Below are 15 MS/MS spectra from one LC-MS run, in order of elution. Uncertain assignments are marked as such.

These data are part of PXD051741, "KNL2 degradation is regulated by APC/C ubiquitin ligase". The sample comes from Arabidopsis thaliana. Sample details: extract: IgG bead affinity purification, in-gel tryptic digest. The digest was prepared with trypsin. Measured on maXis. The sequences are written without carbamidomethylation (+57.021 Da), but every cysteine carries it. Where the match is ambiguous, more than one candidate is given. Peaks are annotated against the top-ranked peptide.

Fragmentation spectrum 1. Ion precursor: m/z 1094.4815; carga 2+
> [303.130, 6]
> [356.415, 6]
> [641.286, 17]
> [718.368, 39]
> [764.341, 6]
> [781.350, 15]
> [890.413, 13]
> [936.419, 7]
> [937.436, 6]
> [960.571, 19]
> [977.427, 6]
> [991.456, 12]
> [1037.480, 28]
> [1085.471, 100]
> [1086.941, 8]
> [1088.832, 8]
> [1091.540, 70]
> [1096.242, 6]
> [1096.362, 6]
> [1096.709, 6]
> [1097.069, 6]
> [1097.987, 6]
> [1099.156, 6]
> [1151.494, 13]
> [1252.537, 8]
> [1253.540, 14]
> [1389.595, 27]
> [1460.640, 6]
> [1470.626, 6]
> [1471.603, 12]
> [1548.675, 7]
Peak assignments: 718.368 y7, 890.413 y9, 991.456 y10, 1151.494 y11, 1252.537 y12, 1389.595 y13, 1460.640 y14, 977.427 y19^2+, 641.286 b6, 936.419 b9, 1037.480 b10, 781.350 b8-H2O, 1085.471 parent-H2O^2+
Assignment: AYFSATSAHTCTGDGNAMVAR (prob. 90%)
PTMs: only the fixed ones
Chemical formula: C90H138N28O32S2
Precursor mass error: +0.5 ppm
Precursor neutral mass: 2186.948 Da

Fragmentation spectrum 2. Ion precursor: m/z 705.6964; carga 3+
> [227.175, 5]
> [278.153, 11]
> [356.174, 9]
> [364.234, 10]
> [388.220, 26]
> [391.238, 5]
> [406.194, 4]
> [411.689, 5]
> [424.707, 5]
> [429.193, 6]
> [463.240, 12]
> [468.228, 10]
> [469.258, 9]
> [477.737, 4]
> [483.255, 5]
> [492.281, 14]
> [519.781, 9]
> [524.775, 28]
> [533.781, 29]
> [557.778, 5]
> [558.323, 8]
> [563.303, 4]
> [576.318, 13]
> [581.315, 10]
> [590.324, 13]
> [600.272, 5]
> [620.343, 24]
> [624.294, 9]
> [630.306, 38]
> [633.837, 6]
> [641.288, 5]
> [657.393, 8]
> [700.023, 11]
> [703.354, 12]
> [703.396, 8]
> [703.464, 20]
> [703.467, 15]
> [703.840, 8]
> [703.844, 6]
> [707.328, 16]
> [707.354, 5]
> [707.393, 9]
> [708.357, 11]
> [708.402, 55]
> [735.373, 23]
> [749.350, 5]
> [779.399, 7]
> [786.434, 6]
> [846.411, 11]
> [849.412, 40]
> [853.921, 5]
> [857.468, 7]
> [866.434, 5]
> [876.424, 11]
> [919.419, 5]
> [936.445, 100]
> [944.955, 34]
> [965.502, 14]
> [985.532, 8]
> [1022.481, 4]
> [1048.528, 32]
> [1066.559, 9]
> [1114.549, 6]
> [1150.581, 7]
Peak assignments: 278.153 y2, 391.238 y3, 492.281 y4, 620.343 y6, 735.373 y7, 849.412 y8, 936.445 y9, 1150.581 y11, 876.424 y17^2+, 944.955 y18^2+, 630.306 y18^3+, 227.175 b2, 364.234 b3, 779.399 b7, 866.434 b8, 965.502 b9, 483.255 b9^2+, 1066.559 b10, 533.781 b10^2+, 590.324 b11^2+, 633.837 b12^2+, 919.419 y9-NH3, 1048.528 b10-H2O, 524.775 b10-H2O^2+, 581.315 b11-H2O^2+, 853.921 b17-H2O^2+, 700.023 parent-NH3^3+
Assignment: LIHDDKGSVTISNDGATIMK (prob. 99%)
PTMs: none
Chemical formula: C89H151N25O32S
Precursor mass error: -0.2 ppm
Precursor neutral mass: 2114.067 Da

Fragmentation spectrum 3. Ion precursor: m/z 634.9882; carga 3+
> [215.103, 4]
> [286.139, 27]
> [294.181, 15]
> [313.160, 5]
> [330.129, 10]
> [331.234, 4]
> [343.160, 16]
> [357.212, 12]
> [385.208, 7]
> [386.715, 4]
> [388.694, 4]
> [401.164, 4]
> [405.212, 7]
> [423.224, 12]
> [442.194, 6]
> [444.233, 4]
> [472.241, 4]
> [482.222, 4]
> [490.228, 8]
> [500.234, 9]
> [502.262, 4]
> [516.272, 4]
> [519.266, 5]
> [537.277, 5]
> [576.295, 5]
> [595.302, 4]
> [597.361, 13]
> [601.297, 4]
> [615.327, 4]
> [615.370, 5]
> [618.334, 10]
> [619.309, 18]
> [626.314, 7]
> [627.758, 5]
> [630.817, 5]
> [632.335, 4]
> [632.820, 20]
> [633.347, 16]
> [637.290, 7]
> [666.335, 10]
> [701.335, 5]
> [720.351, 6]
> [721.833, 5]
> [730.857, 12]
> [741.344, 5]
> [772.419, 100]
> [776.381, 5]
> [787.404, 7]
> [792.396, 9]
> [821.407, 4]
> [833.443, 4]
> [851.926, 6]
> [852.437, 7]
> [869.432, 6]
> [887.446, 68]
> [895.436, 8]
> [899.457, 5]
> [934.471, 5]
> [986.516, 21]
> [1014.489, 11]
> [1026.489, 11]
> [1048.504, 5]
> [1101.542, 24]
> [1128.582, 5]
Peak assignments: 516.272 y10^2+, 595.302 y12^2+, 630.817 y13^2+, 666.335 y14^2+, 730.857 y15^2+, 787.404 y16^2+, 851.926 y17^2+, 895.436 y18^2+, 472.241 y9-NH3^2+, 1014.489 y10-NH3, 1101.542 y11-NH3
Assignment: LSELEAAASAVSDGSSRPR (prob. 90%)
PTMs: none
Chemical formula: C77H131N25O31
Precursor mass error: -0.8 ppm
Precursor neutral mass: 1901.943 Da

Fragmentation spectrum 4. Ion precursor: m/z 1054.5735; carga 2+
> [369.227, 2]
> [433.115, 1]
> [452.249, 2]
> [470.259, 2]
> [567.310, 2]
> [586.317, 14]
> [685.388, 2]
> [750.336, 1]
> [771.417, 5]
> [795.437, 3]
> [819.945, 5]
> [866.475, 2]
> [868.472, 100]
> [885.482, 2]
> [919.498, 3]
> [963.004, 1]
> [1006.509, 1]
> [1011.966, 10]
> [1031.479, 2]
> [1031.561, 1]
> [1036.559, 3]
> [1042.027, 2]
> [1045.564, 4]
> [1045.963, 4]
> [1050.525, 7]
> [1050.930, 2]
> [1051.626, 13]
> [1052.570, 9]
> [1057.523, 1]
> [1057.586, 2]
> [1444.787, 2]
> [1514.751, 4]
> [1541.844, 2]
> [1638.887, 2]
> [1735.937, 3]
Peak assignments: 369.227 y3, 795.437 y7, 866.475 y8, 1052.570 y10, 1444.787 y14, 1541.844 y15, 771.417 y15^2+, 1638.887 y16, 819.945 y16^2+, 1735.937 y17, 868.472 y17^2+, 470.259 b5, 567.310 b6, 452.249 b5-H2O, 1045.564 parent-H2O^2+
Assignment: LASTPPPPPPTSVAPSLEPPR (prob. 90%)
PTMs: none
Chemical formula: C96H154N24O29
Precursor mass error: +0.5 ppm
Precursor neutral mass: 2107.132 Da

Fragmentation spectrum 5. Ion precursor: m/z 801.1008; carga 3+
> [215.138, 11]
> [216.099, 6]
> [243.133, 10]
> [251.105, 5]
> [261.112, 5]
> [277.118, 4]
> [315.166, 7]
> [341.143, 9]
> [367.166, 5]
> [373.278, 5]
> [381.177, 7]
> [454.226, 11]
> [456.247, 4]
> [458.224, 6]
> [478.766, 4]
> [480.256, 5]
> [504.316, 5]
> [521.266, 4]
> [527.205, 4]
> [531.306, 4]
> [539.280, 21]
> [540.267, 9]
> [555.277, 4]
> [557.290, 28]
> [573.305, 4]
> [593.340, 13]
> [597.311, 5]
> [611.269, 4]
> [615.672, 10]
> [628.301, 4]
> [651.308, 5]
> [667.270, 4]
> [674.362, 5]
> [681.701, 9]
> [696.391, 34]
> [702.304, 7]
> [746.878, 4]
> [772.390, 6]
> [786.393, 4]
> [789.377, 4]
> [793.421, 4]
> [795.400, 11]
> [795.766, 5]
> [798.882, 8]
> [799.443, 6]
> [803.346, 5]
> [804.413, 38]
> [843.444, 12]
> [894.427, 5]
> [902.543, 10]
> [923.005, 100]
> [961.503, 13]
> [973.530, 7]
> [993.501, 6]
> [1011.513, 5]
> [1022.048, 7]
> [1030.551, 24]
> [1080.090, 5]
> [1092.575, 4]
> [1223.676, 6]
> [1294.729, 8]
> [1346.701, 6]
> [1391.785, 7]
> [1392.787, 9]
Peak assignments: 597.311 y5, 696.391 y6, 843.444 y7, 478.766 y8^2+, 1294.729 y11, 1391.785 y12, 923.005 y16^2+, 973.530 y17^2+, 1030.551 y18^2+, 1080.090 y19^2+, 243.133 b2, 456.247 b4, 557.290 b5, 315.166 y3-NH3, 1022.048 y18-NH3^2+, 539.280 b5-H2O, 540.267 b5-NH3, 993.501 b9-NH3, 215.138 a2, 216.099 internal NT, 341.143 internal PQD, 1392.787 y12 M+1
Assignment: ELVNTPQDLPPQLLFVHQGQK (prob. 99%)
PTMs: none
Chemical formula: C109H173N29O32
Precursor mass error: +0.2 ppm
Precursor neutral mass: 2400.281 Da

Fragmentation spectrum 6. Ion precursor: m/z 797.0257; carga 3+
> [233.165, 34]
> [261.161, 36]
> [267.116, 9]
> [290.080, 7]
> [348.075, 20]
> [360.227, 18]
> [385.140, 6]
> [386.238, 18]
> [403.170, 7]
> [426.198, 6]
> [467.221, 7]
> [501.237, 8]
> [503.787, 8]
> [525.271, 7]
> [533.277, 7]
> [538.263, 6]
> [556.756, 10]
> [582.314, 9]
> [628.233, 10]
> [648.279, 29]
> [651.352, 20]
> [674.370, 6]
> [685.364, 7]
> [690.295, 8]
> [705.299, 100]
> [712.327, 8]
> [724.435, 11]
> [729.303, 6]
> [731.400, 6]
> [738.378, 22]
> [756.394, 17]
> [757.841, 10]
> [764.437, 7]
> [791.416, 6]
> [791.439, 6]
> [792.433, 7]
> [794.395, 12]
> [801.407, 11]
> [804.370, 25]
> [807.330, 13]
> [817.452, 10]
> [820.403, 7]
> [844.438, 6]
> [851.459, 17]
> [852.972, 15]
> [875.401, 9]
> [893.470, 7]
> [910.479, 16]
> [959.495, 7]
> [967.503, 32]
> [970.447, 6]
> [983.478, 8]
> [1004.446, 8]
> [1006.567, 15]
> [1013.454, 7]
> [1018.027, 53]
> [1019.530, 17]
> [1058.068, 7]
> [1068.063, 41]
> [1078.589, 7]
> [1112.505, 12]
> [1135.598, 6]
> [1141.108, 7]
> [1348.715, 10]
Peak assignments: 648.279 y5, 705.299 y6, 804.370 y7, 875.401 y8, 1004.446 y9, 820.403 b7, 983.478 b8, 1112.505 b9, 690.295 b6-NH3, 267.116 a2
Assignment: YMVANQLYELCEAVGPDCTR (prob. 90%)
PTMs: only the fixed ones
Chemical formula: C101H157N27O34S3
Precursor mass error: +0.2 ppm
Precursor neutral mass: 2388.055 Da

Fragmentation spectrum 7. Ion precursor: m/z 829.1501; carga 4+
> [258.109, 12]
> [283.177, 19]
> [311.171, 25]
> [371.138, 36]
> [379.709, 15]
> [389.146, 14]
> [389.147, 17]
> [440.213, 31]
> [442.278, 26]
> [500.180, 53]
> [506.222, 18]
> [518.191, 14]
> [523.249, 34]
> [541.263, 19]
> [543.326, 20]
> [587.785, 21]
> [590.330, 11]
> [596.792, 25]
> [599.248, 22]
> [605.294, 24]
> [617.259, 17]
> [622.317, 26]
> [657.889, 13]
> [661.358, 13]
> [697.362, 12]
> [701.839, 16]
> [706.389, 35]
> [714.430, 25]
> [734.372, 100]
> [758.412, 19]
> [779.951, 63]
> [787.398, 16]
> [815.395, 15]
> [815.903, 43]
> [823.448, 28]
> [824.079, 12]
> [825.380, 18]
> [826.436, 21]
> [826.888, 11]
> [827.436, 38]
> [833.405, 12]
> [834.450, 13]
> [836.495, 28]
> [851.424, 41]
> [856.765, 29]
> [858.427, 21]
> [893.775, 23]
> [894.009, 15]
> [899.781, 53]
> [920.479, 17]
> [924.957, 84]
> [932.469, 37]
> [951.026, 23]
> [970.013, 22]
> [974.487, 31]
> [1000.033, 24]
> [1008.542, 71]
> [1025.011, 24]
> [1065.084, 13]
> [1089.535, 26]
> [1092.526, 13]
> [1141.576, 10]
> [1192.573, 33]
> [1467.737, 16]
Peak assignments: 442.278 y4, 543.326 y5, 706.389 y6, 834.450 y7, 920.479 y16^2+, 970.013 y17^2+, 1141.576 y20^2+, 856.765 y23^3+, 899.781 y24^3+, 389.147 b3, 518.191 b4, 617.259 b5, 371.138 b3-H2O, 500.180 b4-H2O, 599.248 b5-H2O
Assignment: EMQEVEGQTDEVVLDHLHATAFQYTPLGR (prob. 90%)
PTMs: none
Chemical formula: C144H221N39O49S
Precursor mass error: -0.2 ppm
Precursor neutral mass: 3312.571 Da

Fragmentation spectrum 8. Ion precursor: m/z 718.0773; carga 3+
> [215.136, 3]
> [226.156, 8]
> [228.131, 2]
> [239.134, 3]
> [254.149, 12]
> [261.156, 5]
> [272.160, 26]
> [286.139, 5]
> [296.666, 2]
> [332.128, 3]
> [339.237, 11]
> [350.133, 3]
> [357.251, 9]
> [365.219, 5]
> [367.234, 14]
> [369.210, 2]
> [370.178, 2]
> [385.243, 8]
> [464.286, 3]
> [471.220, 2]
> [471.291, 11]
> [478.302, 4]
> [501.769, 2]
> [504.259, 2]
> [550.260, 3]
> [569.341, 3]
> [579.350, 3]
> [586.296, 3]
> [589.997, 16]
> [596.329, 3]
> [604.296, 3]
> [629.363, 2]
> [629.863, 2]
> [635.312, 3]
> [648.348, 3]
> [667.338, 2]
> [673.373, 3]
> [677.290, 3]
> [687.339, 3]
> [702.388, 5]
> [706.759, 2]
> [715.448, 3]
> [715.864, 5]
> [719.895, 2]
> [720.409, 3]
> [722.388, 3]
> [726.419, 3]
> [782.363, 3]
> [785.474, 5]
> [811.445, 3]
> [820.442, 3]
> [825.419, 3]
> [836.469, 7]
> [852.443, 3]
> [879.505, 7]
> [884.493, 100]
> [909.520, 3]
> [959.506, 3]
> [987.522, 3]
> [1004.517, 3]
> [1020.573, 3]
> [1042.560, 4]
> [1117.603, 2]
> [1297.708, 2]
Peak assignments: 261.156 y2, 471.291 y4, 879.505 y8, 1042.560 y9, 702.388 y12^2+, 884.493 y16^2+, 272.160 b3, 385.243 b4, 579.350 b6, 254.149 b3-H2O, 367.234 b4-H2O, 464.286 b5-H2O, 357.251 a4, 365.219 internal LPPG, 478.302 internal PPGLI, 629.363 internal PGLITF
Assignment: LGTLPPGLITFYGLTHPLNK (prob. 90%)
PTMs: none
Chemical formula: C103H162N24O26
Precursor mass error: +0.4 ppm
Precursor neutral mass: 2151.210 Da

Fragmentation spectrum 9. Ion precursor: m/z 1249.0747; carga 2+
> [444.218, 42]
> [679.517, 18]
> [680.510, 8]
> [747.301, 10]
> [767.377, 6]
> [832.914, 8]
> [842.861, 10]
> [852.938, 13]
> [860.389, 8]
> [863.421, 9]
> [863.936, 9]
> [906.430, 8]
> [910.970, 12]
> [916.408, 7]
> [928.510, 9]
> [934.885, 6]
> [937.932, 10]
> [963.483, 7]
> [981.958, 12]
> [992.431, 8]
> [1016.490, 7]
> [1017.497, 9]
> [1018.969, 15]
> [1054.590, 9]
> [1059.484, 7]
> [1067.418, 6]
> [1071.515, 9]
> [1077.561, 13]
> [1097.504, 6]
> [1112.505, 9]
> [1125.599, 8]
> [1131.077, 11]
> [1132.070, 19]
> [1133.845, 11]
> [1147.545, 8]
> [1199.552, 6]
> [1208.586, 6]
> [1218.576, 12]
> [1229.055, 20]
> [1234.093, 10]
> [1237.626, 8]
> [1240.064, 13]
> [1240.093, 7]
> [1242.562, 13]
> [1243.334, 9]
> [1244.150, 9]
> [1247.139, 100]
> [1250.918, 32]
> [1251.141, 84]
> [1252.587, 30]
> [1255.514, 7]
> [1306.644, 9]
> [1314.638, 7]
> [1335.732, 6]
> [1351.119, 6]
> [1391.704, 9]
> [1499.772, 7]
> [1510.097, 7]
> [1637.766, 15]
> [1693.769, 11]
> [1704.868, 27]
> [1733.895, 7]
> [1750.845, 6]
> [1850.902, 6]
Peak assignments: 444.218 y4, 906.430 y8, 1391.704 y12, 1637.766 y14, 1750.845 y15, 747.301 b7, 860.389 b8, 1016.490 y18-H2O^2+, 1240.064 parent-H2O^2+
Assignment: GNEM[Oxidation]AEVLMDFPQLTM[Oxidation]TLPDGR (prob. 60%)
Precursor neutral mass: 2496.135 Da

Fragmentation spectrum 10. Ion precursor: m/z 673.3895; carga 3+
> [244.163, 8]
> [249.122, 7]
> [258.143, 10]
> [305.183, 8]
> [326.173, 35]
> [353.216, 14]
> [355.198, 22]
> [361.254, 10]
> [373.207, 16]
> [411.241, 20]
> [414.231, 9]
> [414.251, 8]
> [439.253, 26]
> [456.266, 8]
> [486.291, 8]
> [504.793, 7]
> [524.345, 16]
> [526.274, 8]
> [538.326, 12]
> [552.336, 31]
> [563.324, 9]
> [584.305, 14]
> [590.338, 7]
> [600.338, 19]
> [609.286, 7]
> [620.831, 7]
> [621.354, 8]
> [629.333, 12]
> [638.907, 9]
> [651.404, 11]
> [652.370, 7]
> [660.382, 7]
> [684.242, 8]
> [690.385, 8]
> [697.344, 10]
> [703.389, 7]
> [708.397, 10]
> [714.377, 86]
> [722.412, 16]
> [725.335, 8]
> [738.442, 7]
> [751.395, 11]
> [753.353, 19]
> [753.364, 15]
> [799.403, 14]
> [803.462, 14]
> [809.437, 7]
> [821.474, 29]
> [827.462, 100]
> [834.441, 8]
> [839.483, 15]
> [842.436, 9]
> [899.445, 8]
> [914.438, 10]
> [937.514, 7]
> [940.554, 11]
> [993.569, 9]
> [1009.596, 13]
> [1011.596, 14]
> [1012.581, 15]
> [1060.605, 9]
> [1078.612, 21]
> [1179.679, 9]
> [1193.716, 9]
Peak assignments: 244.163 y2, 373.207 y3, 486.291 y4, 600.338 y5, 714.377 y6, 827.462 y7, 414.231 y7^2+, 940.554 y8, 1011.596 y9, 1179.679 y11, 590.338 y11^2+, 326.173 b3, 439.253 b4, 552.336 b5, 651.404 b6, 738.442 b7, 839.483 b8, 1078.612 b11, 355.198 y3-H2O, 697.344 y6-NH3, 809.437 y7-H2O, 993.569 y9-H2O, 821.474 b8-H2O, 1060.605 b11-H2O, 524.345 a5, 353.216 internal PAAL, 538.326 internal PDIIV
Assignment: LPDIIVSTPAALLNNIEPK (prob. 99%)
PTMs: none
Chemical formula: C92H156N22O28
Precursor mass error: +0.4 ppm
Precursor neutral mass: 2017.147 Da

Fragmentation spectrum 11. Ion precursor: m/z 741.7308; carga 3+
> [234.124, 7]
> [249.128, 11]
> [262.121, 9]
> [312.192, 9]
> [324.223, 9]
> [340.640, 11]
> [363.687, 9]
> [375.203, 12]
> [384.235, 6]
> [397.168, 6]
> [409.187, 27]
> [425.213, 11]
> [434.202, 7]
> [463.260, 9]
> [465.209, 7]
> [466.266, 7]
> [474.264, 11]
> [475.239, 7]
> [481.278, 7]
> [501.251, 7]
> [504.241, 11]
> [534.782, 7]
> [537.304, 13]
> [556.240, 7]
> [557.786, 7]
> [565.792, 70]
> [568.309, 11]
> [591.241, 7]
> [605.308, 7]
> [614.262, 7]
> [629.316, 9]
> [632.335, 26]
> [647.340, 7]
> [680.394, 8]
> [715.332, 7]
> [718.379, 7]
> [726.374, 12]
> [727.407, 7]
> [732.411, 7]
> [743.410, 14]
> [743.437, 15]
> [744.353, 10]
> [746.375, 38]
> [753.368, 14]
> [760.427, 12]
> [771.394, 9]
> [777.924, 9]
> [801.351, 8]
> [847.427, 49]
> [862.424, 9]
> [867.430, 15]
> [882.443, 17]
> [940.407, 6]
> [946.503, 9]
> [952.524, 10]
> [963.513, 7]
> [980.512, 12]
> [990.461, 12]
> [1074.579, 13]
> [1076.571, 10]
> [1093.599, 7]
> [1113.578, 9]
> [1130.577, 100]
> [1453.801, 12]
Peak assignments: 375.203 y3, 474.264 y4, 632.335 y6, 746.375 y7, 847.427 y8, 946.503 y9, 1130.577 y11, 565.792 y11^2+, 1453.801 y14, 727.407 y14^2+, 777.924 y15^2+, 262.121 b2, 409.187 b3, 867.430 b7, 980.512 b8, 1093.599 b9, 753.368 b6-NH3, 963.513 b8-NH3, 1076.571 b9-NH3, 234.124 a2, 952.524 a8, 312.192 internal TPL
Assignment: NFFLFTPLLPSVTNGTVEAR (prob. 99%)
PTMs: none
Chemical formula: C104H159N25O29
Precursor mass error: -1.3 ppm
Precursor neutral mass: 2222.171 Da

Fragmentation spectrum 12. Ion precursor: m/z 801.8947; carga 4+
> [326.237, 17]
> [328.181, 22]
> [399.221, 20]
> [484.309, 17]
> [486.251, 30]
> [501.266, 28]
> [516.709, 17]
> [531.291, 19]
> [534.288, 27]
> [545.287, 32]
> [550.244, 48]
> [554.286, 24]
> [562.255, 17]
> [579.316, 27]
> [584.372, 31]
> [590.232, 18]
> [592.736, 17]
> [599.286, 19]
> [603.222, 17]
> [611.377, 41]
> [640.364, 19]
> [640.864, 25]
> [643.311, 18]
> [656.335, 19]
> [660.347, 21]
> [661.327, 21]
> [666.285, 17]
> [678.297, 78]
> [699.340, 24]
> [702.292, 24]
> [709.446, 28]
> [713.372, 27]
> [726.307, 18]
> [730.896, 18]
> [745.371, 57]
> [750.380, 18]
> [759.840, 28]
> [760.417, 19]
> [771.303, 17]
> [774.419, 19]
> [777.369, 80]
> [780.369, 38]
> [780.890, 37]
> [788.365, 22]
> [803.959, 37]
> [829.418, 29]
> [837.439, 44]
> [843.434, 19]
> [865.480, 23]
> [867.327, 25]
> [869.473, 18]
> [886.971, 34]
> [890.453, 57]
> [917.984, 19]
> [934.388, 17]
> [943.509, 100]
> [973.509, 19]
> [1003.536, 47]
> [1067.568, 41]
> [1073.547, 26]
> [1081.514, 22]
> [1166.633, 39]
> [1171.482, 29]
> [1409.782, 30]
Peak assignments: 745.371 y13^2+, 780.890 y14^2+, 837.439 y15^2+, 886.971 y16^2+, 943.509 y17^2+, 603.222 b5, 702.292 b6, 713.372 y13-CH4SO^2+
Assignment: TQDEEVGDGTTSVIVLAGEM[Oxidation]LHVAEAFLEK (prob. 60%)
Precursor neutral mass: 3203.550 Da

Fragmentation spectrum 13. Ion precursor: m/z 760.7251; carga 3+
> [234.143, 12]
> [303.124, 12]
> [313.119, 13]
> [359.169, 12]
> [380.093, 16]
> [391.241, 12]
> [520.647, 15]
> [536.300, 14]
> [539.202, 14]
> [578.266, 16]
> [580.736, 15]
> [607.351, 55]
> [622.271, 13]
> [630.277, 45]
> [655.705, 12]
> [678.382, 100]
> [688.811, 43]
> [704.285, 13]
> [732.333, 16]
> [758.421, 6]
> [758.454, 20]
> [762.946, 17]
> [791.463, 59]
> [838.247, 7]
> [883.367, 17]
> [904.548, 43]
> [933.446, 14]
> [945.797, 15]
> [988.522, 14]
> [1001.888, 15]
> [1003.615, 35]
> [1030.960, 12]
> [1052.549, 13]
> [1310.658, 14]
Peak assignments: 536.300 y4, 607.351 y5, 678.382 y6, 791.463 y7, 904.548 y8, 1003.615 y9, 303.124 a3
Assignment: SQDSEVGDGTTTVVLLAAEFLK (prob. 90%)
PTMs: none
Chemical formula: C99H162N24O37
Precursor mass error: +0.1 ppm
Precursor neutral mass: 2279.153 Da

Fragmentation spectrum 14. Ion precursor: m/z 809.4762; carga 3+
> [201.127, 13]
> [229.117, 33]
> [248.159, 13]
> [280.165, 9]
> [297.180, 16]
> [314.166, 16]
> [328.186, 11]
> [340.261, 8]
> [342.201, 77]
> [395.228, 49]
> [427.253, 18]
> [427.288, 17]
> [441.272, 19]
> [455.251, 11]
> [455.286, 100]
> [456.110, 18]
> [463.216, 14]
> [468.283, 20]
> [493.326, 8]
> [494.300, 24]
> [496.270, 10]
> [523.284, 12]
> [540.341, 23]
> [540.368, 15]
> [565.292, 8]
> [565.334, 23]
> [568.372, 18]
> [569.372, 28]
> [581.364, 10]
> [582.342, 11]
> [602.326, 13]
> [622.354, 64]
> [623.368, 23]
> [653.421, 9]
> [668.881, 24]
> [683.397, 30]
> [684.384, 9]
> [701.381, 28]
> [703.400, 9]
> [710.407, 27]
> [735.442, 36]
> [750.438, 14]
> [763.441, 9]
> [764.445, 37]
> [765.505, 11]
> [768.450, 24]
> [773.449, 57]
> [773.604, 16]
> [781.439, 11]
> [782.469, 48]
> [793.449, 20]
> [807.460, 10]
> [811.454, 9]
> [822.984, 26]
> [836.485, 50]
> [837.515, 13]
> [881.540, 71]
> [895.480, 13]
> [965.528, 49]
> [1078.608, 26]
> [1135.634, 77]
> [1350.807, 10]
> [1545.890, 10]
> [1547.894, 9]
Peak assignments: 248.159 y2, 395.228 y3, 494.300 y4, 565.334 y5, 622.354 y6, 735.442 y7, 836.485 y8, 965.528 y9, 1078.608 y10, 1135.634 y11, 1545.890 y15, 773.449 y15^2+, 822.984 y16^2+, 229.117 b2, 342.201 b3, 455.286 b4, 568.372 b5, 683.397 b6, 782.469 b7, 881.540 b8, 764.445 b7-H2O, 201.127 a2, 427.288 a4, 328.186 internal LDV, 340.261 internal LLL, 427.253 internal LDVV, 441.272 internal LLDV, 468.283 internal PLSLG, 581.364 internal PLSLGI
Assignment: DLLLLDVVPLSLGIETLGAVFTK (prob. 99%)
PTMs: none
Chemical formula: C114H192N24O33
Precursor mass error: -0.7 ppm
Precursor neutral mass: 2425.407 Da

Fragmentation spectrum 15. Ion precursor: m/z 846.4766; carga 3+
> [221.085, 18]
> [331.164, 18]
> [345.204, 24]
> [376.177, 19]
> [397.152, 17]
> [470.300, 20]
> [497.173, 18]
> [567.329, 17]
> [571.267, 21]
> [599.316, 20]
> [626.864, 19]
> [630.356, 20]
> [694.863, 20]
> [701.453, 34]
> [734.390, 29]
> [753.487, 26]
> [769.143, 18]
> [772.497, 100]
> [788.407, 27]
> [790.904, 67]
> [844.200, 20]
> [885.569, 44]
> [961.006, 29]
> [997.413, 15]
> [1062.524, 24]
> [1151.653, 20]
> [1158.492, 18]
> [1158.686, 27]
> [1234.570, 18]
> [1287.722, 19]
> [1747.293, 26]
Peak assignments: 701.453 y6, 772.497 y7, 885.569 y8, 1158.686 y11, 1287.722 y12, 1151.653 b10, 470.300 y4-NH3, 567.329 b10-H2O^2+, 961.006 b18-NH3^2+
Assignment: QRPLLIVSEDVESDALATLILNK (prob. 90%)
PTMs: none
Chemical formula: C112H193N29O37
Precursor mass error: -1.3 ppm
Precursor neutral mass: 2536.408 Da